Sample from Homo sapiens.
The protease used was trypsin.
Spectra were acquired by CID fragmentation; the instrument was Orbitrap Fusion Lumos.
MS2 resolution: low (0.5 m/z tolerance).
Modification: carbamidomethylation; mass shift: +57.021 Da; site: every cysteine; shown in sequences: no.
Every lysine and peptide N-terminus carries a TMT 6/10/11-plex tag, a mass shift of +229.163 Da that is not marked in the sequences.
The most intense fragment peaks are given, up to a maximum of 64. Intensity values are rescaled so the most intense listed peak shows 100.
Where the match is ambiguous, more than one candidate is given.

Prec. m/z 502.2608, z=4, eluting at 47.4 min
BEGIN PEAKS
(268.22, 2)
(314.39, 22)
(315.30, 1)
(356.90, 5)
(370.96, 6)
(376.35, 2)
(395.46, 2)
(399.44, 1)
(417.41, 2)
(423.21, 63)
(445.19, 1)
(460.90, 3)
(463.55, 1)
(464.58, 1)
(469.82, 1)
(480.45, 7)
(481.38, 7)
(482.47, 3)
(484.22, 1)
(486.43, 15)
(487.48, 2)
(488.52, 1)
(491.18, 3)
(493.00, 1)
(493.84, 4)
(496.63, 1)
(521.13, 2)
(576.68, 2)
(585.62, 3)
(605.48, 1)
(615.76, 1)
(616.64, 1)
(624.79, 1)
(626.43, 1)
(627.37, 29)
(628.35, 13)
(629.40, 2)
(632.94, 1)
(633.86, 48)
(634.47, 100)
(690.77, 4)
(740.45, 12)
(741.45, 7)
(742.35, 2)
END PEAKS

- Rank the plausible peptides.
  SYM(ox)IPENEFHHK
Est. probability: 99%

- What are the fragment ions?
  376.35 y1 +K, 521.13 y6^2+, 585.62 y7^2+ +E, 633.86 y8^2+ +P, 423.21 y8^3+, 690.77 y9^2+ +I, 480.45 b2 +SY, 627.37 b3 +M(ox), 314.39 b3^2+, 740.45 b4 +I, 628.35 b3 13C, 741.45 b4 13C

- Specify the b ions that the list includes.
  b2, b3 and b4.

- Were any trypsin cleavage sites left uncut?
  None present.

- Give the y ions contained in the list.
  y1, y6, y7, y8 and y9.